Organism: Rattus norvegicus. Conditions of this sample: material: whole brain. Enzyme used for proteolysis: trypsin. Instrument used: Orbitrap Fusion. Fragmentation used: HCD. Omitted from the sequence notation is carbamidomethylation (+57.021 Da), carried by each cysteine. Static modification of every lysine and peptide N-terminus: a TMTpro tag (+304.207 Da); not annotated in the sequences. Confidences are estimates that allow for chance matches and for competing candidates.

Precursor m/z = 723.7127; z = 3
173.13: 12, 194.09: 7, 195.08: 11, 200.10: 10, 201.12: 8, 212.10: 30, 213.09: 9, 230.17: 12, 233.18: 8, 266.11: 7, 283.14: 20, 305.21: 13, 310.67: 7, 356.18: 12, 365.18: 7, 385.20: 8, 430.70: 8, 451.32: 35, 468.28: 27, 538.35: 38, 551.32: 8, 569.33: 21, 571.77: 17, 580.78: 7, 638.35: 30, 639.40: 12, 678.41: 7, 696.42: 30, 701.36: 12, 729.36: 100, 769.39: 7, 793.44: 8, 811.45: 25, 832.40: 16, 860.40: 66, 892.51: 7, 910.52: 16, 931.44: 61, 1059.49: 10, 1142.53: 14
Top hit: YTCMAQTVVDGTSK
Confidence: near certain, 99%
Modified residues: only the fixed ones
Chemical formula: C80[13C]14H155N19[15N]4O30S2
Monoisotopic mass: 2168.1103 Da
Precursor mass error: +2.8 ppm
Matched intensity: 73%
From protein: Contactin-2 (Cntn2, P22063)
Position in protein: 587-600
Precursor neutral mass: 2168.116 Da
Fragment assignments: y(1) 451.32; y(2) 538.35; y(3) 639.40; y(4) 696.42; y(5) 811.45; y(6) 910.52; b(1) 468.28; b(2) 569.33; b(3) 729.36; b(4) 860.40; b(5) 931.44; b(6) 1059.49; y(4)-18 678.41; y(5)-18 793.44; y(6)-18 892.51; b(2)-18 551.32; b(7)-18 1142.53; a(3) 701.36; a(4) 832.40; int. TV-28 173.13; int. AQ 200.10; int. TV 201.12; whole tag 305.21